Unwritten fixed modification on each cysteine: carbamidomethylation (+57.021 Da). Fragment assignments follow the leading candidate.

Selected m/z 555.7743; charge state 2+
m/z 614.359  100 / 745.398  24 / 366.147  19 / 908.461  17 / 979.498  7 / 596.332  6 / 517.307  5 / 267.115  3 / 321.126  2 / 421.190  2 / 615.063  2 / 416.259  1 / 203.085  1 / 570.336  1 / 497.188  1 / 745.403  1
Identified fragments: y3 +QLR 416.259, y4 +T 517.307, y5 +P 614.359, y6 +M 745.403, y7 +Y 908.461, y8 +A 979.498, b2 +MA 203.085, b3 +Y 366.147, b4 +M 497.188
Best candidate: MAYMPTQLR (0.99)
Molecular formula: C48H79N13O13S2
Measured neutral mass: 1109.534 Da
Order not shown by the fragments: Q7-R9

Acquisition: In terms of species, the sample is from Saccharomyces cerevisiae. Recorded for this sample: strain: BY4741; material: isolated vacuoles; genotype: vps35 deletion; time: stationary phase. Protein digestion was performed with trypsin. Analysis was carried out on timsTOF Pro.